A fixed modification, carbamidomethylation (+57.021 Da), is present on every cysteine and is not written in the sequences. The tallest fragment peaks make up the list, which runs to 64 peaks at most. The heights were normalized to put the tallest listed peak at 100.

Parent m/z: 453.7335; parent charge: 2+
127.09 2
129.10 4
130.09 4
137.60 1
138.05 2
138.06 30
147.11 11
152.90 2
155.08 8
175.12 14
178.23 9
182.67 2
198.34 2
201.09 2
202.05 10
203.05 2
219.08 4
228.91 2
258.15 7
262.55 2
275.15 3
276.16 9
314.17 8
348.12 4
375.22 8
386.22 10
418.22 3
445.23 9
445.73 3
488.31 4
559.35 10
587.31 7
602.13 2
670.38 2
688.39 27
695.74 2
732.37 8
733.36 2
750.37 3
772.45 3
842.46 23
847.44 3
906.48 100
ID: AM[+15.9949]EALVEK
Certainty: 99%
PTMs: oxidation on M2 | Formula: C38H67N9O14S | Monoisotopic mass: 905.4528 Da | Matched intensity: 33% | Source protein: Aldose reductase-like (LOC113507907, A0A7E5X2H5)
Peaks accounted for: 129.10 -> y1-H2O, 130.09 -> y1-NH3, 147.11 -> y1, 155.08 -> b2-CH4SO, 219.08 -> b2, 258.15 -> y2-H2O, 276.16 -> y2, 314.17 -> int. EAL, 348.12 -> b3, 375.22 -> y3, 386.22 -> y7-CH4SO²⁺, 418.22 -> y7²⁺, 488.31 -> y4, 559.35 -> y5, 670.38 -> y6-H2O, 688.39 -> y6

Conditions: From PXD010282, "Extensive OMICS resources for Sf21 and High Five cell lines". The study's record names Spodoptera frugiperda and Trichoplusia ni. Experimental condition: strain: High Five; material: cells; extract: tryptic peptides, high pH reversed-phase prefractionated; method: MaxQuant Andromeda peak list, HCD FTMS. Proteins were digested with trypsin. Fragments with a clear isotope pattern were recalculated as singly charged ions.